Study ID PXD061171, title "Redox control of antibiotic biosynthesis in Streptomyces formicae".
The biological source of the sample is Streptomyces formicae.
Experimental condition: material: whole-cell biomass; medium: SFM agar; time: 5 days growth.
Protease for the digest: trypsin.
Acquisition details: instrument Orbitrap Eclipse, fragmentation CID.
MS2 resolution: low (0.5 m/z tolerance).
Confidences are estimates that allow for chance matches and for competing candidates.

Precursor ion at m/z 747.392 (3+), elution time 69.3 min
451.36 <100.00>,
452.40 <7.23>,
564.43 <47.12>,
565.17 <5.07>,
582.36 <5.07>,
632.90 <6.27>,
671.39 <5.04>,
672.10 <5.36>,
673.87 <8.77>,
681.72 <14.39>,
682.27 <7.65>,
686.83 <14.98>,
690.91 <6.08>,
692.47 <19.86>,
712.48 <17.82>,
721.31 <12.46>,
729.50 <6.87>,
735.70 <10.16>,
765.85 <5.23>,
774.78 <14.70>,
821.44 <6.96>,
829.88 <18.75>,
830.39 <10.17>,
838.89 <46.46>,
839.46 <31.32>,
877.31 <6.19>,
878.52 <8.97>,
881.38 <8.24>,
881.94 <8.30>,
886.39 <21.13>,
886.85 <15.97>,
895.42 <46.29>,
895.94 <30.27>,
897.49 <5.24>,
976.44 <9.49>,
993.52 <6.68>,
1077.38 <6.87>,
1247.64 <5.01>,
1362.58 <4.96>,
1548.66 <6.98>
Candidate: YHLGAEGTFTGLDGEQIK[+304.2071], 99%
PTMs: a TMTpro tag on K18
Cleavages seen: 9 of 17
Organism: Streptomyces formicae
Peaks accounted for: 451.36 = y1+, 564.43 = y2+, 692.47 = y3+, 821.44 = y4+, 878.52 = y5+, 993.52 = y6+, 582.36 = y8++, 632.90 = y9++, 671.39 = b6+, 976.44 = b9+, 1077.38 = b10+, 1247.64 = b12+, 1362.58 = b13+, 681.72 = b13++, 1548.66 = b15+, 774.78 = b15++, 838.89 = b16++, 895.42 = b17++, 765.85 = b15-H2O++, 829.88 = b16-H2O++, 886.39 = b17-H2O++, 452.40 = y1+ M+1